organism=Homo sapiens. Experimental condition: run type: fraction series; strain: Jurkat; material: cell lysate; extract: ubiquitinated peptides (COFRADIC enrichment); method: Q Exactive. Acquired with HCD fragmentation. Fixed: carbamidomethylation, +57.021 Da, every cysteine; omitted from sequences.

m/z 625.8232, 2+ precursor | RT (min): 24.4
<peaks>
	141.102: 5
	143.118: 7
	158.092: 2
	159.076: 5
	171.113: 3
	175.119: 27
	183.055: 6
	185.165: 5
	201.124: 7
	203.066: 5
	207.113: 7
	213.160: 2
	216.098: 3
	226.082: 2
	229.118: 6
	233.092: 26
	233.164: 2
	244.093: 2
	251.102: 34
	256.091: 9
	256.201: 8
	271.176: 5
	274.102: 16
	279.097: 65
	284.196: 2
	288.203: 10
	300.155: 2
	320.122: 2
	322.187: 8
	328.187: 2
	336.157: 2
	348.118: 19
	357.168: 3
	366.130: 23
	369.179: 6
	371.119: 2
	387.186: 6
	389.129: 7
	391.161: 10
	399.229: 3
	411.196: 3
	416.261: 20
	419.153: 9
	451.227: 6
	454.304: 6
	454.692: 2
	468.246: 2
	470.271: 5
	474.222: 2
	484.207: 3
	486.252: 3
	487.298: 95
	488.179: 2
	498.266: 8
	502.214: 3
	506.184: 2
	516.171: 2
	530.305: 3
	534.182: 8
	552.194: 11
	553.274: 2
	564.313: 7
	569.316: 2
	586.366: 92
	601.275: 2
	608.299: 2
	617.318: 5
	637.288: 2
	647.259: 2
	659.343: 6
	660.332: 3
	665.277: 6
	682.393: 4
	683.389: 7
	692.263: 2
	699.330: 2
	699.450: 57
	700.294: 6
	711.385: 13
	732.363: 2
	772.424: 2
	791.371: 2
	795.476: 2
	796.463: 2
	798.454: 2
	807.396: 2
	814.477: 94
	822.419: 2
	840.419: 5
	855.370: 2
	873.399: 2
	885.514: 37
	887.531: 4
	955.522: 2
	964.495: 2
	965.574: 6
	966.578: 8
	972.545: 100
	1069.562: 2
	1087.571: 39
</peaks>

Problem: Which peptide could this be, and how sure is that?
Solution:
* YDSADLVAQLR | very strong

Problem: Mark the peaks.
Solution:
- internal VA-28, 143.118
- y1-17, 158.092
- internal SA, 159.076
- internal VA, 171.113
- y1, 175.119
- internal LV-28, 185.165
- internal DL-28, 201.124
- internal DS, 203.066
- internal LV, 213.160
- internal DL, 229.118
- a2, 251.102
- internal DSA-18, 256.091
- y2-17, 271.176
- internal DSA, 274.102
- b2, 279.097
- internal LVA, 284.196
- y2, 288.203
- internal ADL, 300.155
- internal DLV, 328.187
- b3-18, 348.118
- b3, 366.130
- internal SADL, 387.186
- internal DSAD, 389.129
- y3, 416.261
- b4-18, 419.153
- y4-17, 470.271
- y4, 487.298
- b5-18, 534.182
- b5, 552.194
- y5, 586.366
- b6, 665.277
- y6, 699.450
- y7-18, 796.463
- y7, 814.477
- y8, 885.514
- y9-17, 955.522
- y9, 972.545
- y10-18, 1069.562
- y10, 1087.571

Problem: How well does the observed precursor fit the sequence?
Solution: The m/z calculates to 625.8224, so the error is +1.3 ppm.

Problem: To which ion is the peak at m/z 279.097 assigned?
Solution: m/z 279.097 is due to b2, that is, the first 2 residues (YD), charge 1+.